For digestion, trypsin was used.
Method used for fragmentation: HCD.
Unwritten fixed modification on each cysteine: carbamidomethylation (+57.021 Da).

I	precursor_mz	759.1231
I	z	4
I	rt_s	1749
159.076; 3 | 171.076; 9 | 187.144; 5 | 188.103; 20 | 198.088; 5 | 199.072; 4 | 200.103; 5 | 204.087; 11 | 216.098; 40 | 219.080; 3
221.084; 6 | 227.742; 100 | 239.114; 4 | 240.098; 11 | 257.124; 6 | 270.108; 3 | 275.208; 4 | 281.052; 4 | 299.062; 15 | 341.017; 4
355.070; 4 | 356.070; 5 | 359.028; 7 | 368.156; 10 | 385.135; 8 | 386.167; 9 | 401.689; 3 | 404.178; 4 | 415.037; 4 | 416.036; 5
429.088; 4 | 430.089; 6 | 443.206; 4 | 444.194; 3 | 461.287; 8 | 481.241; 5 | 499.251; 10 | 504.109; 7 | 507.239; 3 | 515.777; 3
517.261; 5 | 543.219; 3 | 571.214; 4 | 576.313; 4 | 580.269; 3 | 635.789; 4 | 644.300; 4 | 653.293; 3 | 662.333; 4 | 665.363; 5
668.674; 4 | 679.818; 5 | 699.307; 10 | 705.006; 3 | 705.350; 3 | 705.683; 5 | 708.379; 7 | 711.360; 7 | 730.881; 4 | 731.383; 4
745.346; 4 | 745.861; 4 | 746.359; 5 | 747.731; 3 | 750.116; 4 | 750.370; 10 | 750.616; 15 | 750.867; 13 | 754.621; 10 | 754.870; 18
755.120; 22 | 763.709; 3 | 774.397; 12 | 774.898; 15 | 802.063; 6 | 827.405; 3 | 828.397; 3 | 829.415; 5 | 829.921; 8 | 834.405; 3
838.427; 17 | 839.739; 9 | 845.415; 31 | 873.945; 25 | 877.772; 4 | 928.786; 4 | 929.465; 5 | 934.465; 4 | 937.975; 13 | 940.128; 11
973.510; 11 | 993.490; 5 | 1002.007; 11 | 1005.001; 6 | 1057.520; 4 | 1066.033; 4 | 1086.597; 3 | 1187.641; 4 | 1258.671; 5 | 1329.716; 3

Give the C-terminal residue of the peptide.
Lysine [K].

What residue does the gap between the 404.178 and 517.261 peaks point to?
Observed 113.083, residue mass 113.084, matched to leucine or isoleucine (L/I).

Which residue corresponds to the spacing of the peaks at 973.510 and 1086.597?
gap=113.087; residue=leucine or isoleucine (L/I); residue mass=113.084

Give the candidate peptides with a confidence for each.
NTSTINNGTQQQAQSMAATIKPGDDWKK
Est. probability: 99%

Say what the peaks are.
159.076: int(GT)
188.103: a2
198.088: b2-H2O
199.072: b2-NH3
200.103: int(QA)
216.098: b2
219.080: int(SM)
257.124: int(QQ)
270.108: int(PGD)
275.208: y2
385.135: int(PGDD)
386.167: b4-H2O
404.178: b4
461.287: y3
499.251: b5-H2O
517.261: b5
571.214: int(PGDDW)
576.313: y4
665.363: y12^2
699.307: int(PGDDWK)
705.350: y26^4
730.881: y13^2
731.383: y13^2 13C
745.346: b7
754.621: parent-H2O^4
754.870: parent-NH3^4
755.120: parent-NH3^4 13C
763.709: y21^3
774.397: y14^2
774.898: y14^2 13C
827.405: y7-H2O
829.415: y15-H2O^2
829.921: y15-NH3^2
838.427: y15^2
839.739: y23^3
845.415: y7
873.945: y16^2
929.465: y17-NH3^2
937.975: y17^2
940.128: y26^3
973.510: y8
993.490: y18-NH3^2
1002.007: y18^2
1057.520: y19-NH3^2
1066.033: y19^2
1086.597: y9
1187.641: y10
1258.671: y11
1329.716: y12